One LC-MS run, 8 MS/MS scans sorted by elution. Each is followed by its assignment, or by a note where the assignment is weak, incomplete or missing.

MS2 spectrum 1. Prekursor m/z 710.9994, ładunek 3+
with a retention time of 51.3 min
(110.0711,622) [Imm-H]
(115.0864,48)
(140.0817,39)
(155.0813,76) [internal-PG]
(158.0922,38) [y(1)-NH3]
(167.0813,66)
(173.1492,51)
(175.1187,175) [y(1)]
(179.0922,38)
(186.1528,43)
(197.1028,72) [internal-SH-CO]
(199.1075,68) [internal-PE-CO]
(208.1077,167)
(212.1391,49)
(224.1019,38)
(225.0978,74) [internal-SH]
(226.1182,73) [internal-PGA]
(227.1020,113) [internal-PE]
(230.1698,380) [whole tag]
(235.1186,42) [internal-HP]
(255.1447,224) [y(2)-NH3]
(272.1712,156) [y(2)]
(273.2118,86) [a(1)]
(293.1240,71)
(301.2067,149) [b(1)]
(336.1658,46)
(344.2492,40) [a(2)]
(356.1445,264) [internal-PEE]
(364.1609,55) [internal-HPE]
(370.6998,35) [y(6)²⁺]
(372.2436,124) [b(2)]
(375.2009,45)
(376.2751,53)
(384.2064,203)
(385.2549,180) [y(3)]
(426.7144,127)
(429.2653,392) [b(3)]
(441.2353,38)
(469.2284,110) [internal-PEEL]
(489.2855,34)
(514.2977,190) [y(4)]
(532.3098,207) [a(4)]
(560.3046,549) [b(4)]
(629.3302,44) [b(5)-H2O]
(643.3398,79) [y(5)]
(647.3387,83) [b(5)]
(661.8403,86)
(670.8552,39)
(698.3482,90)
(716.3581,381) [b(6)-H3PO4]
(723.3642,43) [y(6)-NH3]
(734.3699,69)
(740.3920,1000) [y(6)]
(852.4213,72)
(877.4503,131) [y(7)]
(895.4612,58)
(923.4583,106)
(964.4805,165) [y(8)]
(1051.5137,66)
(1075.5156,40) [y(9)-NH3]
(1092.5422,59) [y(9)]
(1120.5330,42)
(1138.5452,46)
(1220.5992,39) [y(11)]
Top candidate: (tmt)-AAGMSS(ph)PGAQSHPEELPR (98%)
Bond coverage: 15 of 17; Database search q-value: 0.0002; Protein match: Unconventional myosin-IXb (MYO9B, Q13459); Protein positions: 712-729; Organism: Homo sapiens; Precursor neutral mass: 2129.976 Da

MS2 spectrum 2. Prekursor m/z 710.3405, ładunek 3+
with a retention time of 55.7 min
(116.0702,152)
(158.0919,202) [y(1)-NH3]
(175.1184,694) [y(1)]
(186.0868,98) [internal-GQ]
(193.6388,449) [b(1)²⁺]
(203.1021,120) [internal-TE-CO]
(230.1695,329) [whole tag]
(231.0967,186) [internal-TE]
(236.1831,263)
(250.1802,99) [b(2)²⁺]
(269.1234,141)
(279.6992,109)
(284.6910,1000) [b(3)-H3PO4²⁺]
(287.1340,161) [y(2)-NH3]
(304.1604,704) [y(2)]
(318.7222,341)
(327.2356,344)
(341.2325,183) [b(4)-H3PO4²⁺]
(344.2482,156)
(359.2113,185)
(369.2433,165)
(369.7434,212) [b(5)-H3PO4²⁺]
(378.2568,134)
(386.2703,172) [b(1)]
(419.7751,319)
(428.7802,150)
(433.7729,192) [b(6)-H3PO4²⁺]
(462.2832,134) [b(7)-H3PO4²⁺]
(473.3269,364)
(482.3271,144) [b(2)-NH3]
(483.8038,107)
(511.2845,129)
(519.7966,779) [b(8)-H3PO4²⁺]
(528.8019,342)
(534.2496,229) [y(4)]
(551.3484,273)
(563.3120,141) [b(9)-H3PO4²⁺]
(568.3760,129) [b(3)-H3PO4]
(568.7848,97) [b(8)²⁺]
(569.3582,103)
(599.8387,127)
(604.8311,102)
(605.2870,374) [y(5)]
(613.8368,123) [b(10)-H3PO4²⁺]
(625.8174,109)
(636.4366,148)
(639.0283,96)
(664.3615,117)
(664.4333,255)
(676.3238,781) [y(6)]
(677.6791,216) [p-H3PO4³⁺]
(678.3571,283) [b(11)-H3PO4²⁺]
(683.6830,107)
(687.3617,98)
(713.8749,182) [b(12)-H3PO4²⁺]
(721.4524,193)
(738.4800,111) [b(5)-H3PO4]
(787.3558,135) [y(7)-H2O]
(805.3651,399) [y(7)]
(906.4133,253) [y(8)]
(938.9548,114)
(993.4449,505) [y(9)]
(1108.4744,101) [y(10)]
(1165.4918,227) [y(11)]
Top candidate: (tmt)-RLS(ph)LGQGDSTEAATEER (99%)
Bond coverage: 12 of 16; Protein match: Protein FAM83H (FAM83H, Q6ZRV2); Protein positions: 1001-1017; Organism: Homo sapiens; Precursor neutral mass: 2128.000 Da

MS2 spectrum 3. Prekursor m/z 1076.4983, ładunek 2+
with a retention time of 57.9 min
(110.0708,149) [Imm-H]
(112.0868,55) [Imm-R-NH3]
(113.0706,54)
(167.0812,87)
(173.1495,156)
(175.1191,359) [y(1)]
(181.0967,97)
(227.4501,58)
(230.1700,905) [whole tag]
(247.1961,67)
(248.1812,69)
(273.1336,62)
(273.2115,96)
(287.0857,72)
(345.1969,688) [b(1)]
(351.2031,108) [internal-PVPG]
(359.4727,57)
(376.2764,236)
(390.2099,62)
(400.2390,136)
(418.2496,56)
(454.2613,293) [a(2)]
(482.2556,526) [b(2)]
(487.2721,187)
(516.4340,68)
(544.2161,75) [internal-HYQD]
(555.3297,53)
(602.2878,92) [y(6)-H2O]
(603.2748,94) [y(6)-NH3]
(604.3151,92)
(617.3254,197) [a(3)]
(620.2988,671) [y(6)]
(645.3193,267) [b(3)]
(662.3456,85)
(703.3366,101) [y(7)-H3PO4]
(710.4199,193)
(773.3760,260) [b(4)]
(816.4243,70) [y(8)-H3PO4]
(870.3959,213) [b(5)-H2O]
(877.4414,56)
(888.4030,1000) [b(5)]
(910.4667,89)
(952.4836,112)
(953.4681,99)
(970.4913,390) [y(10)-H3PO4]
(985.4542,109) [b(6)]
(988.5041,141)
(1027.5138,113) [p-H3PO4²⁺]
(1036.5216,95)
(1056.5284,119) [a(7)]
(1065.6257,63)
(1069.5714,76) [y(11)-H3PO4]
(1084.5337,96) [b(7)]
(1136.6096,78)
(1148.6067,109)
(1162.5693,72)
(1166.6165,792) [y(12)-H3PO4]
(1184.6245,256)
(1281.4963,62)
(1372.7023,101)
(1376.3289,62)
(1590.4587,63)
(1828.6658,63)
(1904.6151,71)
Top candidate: (tmt)-DHYQDPVPGIT(ph)PSSSSR (98%)
Bond coverage: 9 of 16; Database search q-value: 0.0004; Protein match: Transcription elongation factor SPT6 (SUPT6H, Q7KZ85); Protein positions: 1513-1529; Organism: Homo sapiens; Precursor neutral mass: 2150.982 Da

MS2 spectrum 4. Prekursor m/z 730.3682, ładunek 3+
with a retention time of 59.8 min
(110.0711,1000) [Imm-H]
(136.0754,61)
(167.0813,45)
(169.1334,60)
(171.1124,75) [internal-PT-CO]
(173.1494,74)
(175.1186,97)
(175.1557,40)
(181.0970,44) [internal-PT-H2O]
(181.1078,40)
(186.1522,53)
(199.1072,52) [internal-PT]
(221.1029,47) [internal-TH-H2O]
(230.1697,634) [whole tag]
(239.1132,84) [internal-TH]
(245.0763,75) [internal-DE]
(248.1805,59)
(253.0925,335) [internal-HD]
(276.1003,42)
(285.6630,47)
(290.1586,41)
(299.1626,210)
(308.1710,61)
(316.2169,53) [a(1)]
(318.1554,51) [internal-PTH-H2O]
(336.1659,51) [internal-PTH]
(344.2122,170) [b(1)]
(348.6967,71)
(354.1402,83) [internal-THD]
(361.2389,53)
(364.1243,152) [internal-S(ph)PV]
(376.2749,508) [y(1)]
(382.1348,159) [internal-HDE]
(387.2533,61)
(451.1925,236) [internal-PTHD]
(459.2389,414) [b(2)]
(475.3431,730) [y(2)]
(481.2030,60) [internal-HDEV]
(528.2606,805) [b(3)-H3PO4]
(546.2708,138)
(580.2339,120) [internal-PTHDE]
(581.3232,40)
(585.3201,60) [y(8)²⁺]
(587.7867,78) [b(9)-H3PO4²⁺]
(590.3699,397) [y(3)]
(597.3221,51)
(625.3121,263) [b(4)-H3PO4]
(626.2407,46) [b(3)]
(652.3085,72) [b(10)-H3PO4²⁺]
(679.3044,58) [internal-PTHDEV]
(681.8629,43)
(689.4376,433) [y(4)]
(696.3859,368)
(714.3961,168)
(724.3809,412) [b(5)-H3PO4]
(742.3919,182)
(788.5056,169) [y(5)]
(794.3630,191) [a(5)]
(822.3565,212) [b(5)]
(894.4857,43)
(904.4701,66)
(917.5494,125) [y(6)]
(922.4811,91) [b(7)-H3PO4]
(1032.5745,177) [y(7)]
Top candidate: (tmt)-NDS(ph)PVPTHDEVVDVK(tmt) (95%)
Bond coverage: 12 of 14; Protein match: Exophilin-5 (EXPH5, Q8NEV8); Protein positions: 946-960; Organism: Homo sapiens; Precursor neutral mass: 2188.083 Da

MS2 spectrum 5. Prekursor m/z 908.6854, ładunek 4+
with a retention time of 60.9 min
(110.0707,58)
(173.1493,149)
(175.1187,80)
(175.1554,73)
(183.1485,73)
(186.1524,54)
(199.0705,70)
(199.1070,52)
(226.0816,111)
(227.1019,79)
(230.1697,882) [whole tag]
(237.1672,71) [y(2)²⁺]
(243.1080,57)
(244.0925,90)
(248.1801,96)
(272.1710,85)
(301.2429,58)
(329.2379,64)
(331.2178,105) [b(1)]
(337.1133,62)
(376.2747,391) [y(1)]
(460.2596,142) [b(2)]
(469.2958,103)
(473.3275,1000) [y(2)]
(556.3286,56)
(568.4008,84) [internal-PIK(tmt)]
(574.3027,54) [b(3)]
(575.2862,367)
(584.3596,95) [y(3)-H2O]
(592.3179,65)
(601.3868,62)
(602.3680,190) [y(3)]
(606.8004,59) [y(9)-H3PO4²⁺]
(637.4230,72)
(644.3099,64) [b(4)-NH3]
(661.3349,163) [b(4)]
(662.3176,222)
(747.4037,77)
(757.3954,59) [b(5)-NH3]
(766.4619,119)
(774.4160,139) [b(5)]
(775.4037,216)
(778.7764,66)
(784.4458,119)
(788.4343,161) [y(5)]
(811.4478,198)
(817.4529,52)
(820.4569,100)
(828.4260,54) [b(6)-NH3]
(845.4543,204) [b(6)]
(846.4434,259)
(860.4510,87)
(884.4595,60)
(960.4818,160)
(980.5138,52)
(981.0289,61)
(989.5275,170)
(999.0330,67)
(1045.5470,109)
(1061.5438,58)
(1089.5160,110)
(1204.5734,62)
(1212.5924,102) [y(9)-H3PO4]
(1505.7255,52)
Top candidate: (tmt)-TENSLANENQQPIK(tmt)S(ph)EPES(ph)EGEEPK(tmt) (90%)
Bond coverage: 10 of 24; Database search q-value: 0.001; Protein match: Lysine-specific demethylase 2B (KDM2B, Q8NHM5); Protein positions: 961-985; Organism: Homo sapiens; Precursor neutral mass: 3630.712 Da

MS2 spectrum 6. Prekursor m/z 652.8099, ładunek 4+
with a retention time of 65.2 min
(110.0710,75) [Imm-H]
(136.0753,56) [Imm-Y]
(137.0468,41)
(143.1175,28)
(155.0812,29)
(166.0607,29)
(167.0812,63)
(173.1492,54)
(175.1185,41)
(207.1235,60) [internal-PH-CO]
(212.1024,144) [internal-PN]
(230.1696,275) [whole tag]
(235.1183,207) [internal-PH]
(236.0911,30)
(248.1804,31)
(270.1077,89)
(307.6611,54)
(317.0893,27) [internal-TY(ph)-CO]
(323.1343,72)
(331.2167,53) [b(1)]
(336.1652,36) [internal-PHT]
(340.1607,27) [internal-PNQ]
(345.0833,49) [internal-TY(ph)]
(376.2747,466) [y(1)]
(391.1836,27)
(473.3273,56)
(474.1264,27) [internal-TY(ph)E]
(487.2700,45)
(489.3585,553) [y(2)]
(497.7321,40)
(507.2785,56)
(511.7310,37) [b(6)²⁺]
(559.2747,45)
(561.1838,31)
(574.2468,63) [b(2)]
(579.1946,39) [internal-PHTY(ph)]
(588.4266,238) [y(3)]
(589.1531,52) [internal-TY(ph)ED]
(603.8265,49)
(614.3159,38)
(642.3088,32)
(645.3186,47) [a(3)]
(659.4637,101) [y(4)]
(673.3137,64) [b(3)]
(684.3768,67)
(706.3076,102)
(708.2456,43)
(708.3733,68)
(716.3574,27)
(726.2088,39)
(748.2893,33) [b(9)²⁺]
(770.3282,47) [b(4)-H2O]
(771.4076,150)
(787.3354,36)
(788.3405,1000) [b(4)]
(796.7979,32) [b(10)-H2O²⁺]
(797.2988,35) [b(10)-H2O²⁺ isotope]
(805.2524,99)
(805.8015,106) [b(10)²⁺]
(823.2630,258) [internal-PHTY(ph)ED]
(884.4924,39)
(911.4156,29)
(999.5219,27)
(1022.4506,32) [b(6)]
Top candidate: (tmt)-TY(ph)VDPHTY(ph)EDPNQAVLK(tmt) (65%); alternatively (tmt)-TY(ph)VDPHT(ph)YEDPNQAVLK(tmt) (35%)
Protein match: Ephrin type-A receptor 2 (EPHA2, P29317); Protein positions: 587-603; Organism: Homo sapiens; Precursor neutral mass: 2607.210 Da

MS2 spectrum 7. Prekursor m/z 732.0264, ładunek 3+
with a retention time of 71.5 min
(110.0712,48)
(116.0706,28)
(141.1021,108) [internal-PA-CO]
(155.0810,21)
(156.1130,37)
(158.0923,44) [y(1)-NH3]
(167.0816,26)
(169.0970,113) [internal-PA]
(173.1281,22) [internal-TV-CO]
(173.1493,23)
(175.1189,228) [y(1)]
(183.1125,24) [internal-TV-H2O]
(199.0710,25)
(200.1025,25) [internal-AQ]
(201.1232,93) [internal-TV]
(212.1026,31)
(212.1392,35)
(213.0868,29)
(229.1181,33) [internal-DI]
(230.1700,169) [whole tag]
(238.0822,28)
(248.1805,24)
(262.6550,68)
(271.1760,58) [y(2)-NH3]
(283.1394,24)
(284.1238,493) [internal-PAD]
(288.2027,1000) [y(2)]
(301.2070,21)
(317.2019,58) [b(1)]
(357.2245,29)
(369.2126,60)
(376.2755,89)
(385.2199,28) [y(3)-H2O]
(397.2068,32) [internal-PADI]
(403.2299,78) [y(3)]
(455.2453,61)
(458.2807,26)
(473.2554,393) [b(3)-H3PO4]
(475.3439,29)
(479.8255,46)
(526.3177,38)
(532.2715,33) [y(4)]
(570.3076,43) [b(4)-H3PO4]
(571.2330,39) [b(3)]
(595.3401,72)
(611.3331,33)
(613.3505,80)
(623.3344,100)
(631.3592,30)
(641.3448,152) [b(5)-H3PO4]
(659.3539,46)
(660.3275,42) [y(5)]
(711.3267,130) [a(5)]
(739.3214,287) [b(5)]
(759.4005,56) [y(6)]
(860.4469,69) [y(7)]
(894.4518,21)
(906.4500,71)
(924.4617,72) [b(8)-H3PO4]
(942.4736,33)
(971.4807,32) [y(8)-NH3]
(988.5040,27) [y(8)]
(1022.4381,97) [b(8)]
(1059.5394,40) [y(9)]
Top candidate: (tmt)-SSS(ph)PAPADIAQTVQEDLR (75%); alternatively (tmt)-SS(ph)SPAPADIAQTVQEDLR (20%)
Protein match: Ras GTPase-activating protein-binding protein 1 (G3BP1, Q13283); Protein positions: 230-247; Organism: Homo sapiens; Precursor neutral mass: 2193.057 Da

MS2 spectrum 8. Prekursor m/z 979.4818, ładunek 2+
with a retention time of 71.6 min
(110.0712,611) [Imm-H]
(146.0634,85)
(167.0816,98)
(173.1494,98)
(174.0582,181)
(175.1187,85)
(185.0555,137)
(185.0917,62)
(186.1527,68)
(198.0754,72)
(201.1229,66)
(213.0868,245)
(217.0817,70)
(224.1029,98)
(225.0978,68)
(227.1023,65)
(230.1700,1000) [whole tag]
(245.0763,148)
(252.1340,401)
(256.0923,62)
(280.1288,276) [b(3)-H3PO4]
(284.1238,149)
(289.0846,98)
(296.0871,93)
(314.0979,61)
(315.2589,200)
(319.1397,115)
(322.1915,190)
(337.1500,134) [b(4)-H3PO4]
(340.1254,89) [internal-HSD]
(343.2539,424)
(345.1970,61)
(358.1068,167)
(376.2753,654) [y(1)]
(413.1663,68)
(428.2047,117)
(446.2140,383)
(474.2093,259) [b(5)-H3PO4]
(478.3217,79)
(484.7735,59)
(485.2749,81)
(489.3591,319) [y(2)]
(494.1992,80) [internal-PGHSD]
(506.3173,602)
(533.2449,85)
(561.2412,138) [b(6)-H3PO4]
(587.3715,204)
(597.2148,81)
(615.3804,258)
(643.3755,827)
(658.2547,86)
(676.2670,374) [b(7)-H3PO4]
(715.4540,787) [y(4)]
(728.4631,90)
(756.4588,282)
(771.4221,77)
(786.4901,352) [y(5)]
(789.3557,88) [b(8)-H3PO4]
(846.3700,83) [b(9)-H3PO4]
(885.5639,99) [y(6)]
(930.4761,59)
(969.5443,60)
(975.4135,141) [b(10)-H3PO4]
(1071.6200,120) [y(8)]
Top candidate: (ac)-AS(ph)PGHSDLGEVAPEIK(tmt) (98%)
Bond coverage: 6 of 15; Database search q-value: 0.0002; Protein match: Isoform 2 of Up-regulator of cell proliferation (URGCP, Q8TCY9-2); Protein positions: 2-17; Organism: Homo sapiens; Precursor neutral mass: 1956.949 Da

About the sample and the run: Species sampled: Homo sapiens. Conditions of this sample: strain: HuCCT1; material: biliary tract cancer cells; extract: IMAC phosphopeptide enrichment. Enzymatic digestion was performed using trypsin. The experiment used Q Exactive as its mass spectrometer.